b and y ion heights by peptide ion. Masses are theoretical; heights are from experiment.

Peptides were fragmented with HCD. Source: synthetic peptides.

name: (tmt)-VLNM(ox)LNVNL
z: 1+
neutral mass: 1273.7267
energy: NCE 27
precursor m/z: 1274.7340
    '329.24' '24' b1
    '442.32' '33' b2
    '459.26' '1' y4
    '556.37' '34' b3
    '572.34' '2' y5
    '703.40' '36' b4
    '719.38' '2' y6
    '816.49' '51' b5
    '833.42' '3' y7
    '930.53' '59' b6
    '946.50' '7' y8
    '1029.60' '100' b7
    '1143.64' '46' b8

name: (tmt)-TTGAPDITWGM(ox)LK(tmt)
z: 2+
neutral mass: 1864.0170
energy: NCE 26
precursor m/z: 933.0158
    '331.22' '21' b1
    '376.28' '29' y1
    '432.27' '20' b2
    '489.29' '12' b3
    '489.36' '10' y2
    '560.32' '100' b4
    '636.40' '4' y3
    '653.36' '5' y9 2+
    '657.38' '3' b5
    '693.42' '18' y4
    '767.91' '3' y12 2+
    '772.40' '55' b6
    '879.50' '19' y5
    '885.49' '19' b7
    '980.54' '16' y6
    '986.54' '14' b8
    '1093.63' '33' y7
    '1172.61' '11' b9
    '1229.64' '4' b10
    '1305.71' '45' y9
    '1489.76' '7' b12
    '1534.81' '7' y12

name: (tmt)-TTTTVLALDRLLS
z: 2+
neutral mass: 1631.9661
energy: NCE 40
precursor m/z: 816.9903
    '331.22' '45' b1
    '432.27' '20' b2
    '488.32' '100' y4
    '533.31' '20' b3
    '603.35' '11' y5
    '634.36' '49' b4
    '651.38' '45' b10 2+
    '651.89' '31' y12 2+
    '707.93' '13' b11 2+
    '733.43' '99' b5
    '764.47' '12' b12 2+
    '787.47' '14' y7
    '846.51' '63' b6
    '900.55' '18' y8
    '917.55' '59' b7
    '999.62' '13' y9
    '1100.67' '16' y10
    '1145.66' '13' b9
    '1302.76' '13' y12

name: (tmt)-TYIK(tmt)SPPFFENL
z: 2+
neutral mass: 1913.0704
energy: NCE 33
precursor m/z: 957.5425
    '132.10' '2' y1
    '246.14' '9' y2
    '331.22' '17' b1
    '375.19' '2' y3
    '494.28' '17' b2
    '522.26' '4' y4
    '574.86' '7' b6 2+
    '607.37' '16' b3
    '623.38' '3' b7 2+
    '696.92' '73' b8 2+
    '766.38' '8' y6
    '770.45' '57' b9 2+
    '834.97' '100' b10 2+
    '863.43' '60' y7
    '892.00' '78' b11 2+
    '950.46' '8' y8
    '964.62' '30' b4
    '1051.66' '41' b5
    '1307.72' '7' y9
    '1392.83' '5' b8
    '1420.80' '2' y10
    '1539.90' '2' b9
    '1583.87' '3' y11
    '1668.94' '2' b10

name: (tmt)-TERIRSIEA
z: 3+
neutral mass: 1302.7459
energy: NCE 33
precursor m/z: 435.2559
    '219.10' '7' y2
    '308.68' '82' b3 2+
    '331.22' '18' b1
    '422.75' '100' y7 2+
    '443.28' '18' b5 2+
    '460.26' '57' b2
    '486.79' '39' b6 2+
    '487.27' '21' y8 2+
    '543.34' '11' b7 2+
    '575.31' '89' y5
    '607.86' '25' b8 2+
    '688.40' '39' y6